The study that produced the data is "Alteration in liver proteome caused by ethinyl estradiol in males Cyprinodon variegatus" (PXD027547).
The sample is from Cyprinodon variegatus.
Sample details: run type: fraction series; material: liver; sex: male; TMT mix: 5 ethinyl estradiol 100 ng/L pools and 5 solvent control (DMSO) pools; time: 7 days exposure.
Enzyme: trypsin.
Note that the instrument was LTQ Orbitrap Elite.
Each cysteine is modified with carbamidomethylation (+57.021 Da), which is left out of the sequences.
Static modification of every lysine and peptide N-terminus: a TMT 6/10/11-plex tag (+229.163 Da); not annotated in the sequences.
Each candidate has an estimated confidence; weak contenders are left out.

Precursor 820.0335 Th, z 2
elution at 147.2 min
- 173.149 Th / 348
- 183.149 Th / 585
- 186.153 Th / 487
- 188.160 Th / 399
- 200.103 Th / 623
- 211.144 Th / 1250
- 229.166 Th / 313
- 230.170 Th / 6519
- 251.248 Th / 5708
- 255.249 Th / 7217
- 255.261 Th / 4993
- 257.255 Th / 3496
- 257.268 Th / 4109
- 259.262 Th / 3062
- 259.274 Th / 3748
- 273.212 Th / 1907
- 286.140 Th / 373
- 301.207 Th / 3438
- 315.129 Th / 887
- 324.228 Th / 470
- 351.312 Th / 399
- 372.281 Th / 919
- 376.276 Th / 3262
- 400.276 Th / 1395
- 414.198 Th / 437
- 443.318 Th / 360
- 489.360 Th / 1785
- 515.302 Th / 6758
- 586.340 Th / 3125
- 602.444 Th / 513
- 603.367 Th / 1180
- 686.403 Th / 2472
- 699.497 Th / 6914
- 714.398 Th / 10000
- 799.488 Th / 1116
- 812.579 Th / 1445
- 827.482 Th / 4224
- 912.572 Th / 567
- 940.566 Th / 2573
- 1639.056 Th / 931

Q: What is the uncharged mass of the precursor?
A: Computed: 1638.052 Da. Method: (m/z − 1.00728) × 2.

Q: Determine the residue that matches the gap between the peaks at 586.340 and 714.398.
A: A difference of 128.058 is observed; it matches glutamine (Q), residue mass 128.059.

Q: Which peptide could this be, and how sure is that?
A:
#1 AVDAQILPLIK, 0.99

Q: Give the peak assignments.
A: [(376.276, "y1+"), (489.360, "y2+"), (602.444, "y3+"), (699.497, "y4+"), (812.579, "y5+"), (301.207, "b1+"), (400.276, "b2+"), (515.302, "b3+"), (586.340, "b4+"), (714.398, "b5+"), (827.482, "b6+"), (940.566, "b7+"), (273.212, "a1+"), (372.281, "a2+"), (686.403, "a5+"), (799.488, "a6+"), (912.572, "a7+"), (1639.056, "p+"), (183.149, "int LP-CO"), (200.103, "int AQ"), (211.144, "int LP"), (286.140, "int VDA"), (315.129, "int DAQ"), (324.228, "int ILP"), (414.198, "int VDAQ"), (230.170, "intact tag")]

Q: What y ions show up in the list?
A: y1, y2, y3, y4 and y5.